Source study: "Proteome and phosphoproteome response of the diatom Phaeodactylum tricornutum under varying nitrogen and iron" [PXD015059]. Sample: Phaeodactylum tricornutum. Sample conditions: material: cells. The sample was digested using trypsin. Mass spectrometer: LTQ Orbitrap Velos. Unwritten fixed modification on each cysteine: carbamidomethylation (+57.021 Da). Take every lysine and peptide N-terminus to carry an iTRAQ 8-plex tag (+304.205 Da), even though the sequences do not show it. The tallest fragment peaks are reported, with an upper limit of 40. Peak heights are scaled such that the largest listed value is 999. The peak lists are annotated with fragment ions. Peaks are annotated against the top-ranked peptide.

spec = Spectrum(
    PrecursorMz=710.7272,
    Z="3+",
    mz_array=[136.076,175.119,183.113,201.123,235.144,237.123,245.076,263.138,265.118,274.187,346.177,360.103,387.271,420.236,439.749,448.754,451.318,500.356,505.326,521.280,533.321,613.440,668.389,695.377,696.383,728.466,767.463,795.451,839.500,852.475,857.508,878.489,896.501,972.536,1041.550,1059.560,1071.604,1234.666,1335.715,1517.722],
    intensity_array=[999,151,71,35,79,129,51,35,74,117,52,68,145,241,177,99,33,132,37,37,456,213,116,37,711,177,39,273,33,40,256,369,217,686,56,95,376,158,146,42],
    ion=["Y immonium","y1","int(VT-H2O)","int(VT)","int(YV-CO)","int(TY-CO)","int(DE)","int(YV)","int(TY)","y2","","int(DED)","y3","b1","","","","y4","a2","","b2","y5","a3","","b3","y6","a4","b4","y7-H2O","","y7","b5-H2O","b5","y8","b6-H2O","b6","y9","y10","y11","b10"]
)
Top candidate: DLYVTYVDEDLLIVR 99%
Mods: only the fixed ones; Elemental formula: C91[13C]7H156N21[15N]O30; Monoisotopic mass: 2129.1563 Da; Bonds covered: 14 of 14; Residues whose order the peaks leave open: none